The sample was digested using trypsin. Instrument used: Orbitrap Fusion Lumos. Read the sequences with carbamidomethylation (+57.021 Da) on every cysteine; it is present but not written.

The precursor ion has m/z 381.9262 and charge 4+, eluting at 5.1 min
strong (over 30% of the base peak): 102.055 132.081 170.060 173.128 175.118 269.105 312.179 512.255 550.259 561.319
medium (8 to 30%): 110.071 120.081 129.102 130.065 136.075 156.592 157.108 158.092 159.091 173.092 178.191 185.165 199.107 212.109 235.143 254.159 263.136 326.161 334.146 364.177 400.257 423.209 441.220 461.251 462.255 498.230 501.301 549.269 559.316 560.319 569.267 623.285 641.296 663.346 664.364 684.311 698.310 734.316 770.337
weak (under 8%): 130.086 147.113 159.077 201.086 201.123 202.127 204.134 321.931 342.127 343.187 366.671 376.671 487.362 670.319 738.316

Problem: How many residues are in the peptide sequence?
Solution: Its length is 12 residues.

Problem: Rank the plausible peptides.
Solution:
#1 WRPEDAEEAEHR (confidence 0.99)

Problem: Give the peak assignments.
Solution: 102.06 immonium E | 110.07 immonium H | 156.59 y2^2 | 157.11 y1-H2O | 158.09 y1-NH3 | 159.09 immonium W | 175.12 y1 | 212.11 b3-NH3^2 | 312.18 y2 | 326.16 b2-NH3 | 334.15 b5-NH3^2 | 342.13 int PED | 343.19 b2 | 376.67 y6-H2O^2 | 423.21 b3-NH3 | 441.22 y3 | 498.23 int RPED | 512.26 y4 | 623.29 y5-H2O | 641.30 y5 | 684.31 b5 | 738.32 b6-NH3 | 770.34 y6

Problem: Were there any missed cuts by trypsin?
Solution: No site was missed.